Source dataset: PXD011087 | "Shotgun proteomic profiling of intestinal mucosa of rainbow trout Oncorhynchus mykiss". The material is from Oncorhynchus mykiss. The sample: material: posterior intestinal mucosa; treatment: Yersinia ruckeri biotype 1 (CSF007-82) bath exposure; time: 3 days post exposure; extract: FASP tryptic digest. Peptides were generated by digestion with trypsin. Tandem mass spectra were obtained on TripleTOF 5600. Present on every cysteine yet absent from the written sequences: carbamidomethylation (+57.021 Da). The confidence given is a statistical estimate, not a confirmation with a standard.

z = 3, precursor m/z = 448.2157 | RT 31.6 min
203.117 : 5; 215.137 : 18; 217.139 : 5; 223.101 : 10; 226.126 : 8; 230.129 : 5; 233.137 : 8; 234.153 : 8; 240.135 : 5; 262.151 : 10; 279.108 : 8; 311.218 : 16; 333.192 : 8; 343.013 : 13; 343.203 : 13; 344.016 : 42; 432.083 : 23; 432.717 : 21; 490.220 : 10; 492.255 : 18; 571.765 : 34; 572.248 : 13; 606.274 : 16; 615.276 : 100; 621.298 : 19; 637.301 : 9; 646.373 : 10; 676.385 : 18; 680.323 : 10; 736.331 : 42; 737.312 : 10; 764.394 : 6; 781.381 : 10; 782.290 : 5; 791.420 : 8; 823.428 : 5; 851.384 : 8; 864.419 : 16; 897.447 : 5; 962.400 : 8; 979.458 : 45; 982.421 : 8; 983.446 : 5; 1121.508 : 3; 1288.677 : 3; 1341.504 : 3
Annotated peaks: y10++ at 615.28 | y8 at 979.46 | y6 at 736.33 | y9++ at 571.77 | y7++ at 432.72 | y5 at 621.30 | y4 at 492.26 | y7 at 864.42 | y10-H2O++ at 606.27 | y3-H2O at 343.20 | y2 at 262.15 | y8++ at 490.22 | b7 at 851.38 | b8 at 982.42
Top hit: LSYDKDEMVSR - almost certain
Modified residues: none; Chemical formula: C56H91N15O21S; Theoretical neutral mass: 1341.6235 Da; Precursor error: +1.3 ppm; Backbone bonds with an ion: 9 of 10; Precursor neutral mass: 1341.625 Da